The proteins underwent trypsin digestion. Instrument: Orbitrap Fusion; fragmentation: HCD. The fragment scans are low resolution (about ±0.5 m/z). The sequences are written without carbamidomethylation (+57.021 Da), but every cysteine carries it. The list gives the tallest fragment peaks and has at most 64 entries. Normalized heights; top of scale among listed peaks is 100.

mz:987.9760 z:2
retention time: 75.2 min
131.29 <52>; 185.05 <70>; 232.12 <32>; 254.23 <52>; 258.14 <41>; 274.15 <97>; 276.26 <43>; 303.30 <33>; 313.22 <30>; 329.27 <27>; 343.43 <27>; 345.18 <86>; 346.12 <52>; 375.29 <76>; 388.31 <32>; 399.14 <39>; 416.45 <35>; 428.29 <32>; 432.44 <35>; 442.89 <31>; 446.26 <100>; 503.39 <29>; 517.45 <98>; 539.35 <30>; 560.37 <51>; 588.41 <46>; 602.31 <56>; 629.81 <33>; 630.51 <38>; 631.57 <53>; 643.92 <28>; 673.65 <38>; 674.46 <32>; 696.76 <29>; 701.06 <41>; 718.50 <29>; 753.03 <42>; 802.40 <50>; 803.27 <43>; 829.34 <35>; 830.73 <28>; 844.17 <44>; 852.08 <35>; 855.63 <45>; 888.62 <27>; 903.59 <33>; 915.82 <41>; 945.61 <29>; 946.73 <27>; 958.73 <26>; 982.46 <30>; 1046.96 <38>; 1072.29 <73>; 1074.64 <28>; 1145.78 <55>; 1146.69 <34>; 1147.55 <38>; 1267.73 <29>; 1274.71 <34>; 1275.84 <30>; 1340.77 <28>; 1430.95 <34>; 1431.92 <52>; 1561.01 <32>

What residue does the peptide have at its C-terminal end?
Arginine (R).

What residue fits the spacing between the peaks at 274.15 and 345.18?
The gap amounts to 71.03; the matching residue is alanine (A) at residue mass 71.04.

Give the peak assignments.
[(274.15, "b2"), (276.26, "y2"), (345.18, "b3"), (375.29, "y3"), (416.45, "b4"), (446.26, "y4"), (517.45, "y5"), (602.31, "b6"), (630.51, "y6"), (830.73, "y8"), (945.61, "y9"), (1074.64, "y10"), (1145.78, "y11"), (1146.69, "y11 isotope"), (1274.71, "y12"), (1275.84, "y12 isotope"), (1430.95, "y14")]

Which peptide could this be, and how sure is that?
#1 ICAAEGVEAEDEALAAVTR (99%)

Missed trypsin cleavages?
No site was missed.

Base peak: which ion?
Peak at m/z 446.26, assigned y4: the last 4 residues (AVTR), charge 1+.

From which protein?
DNA polymerase III subunit gamma/tau (dnaX, A0AAX3WK65), residues 222 to 240.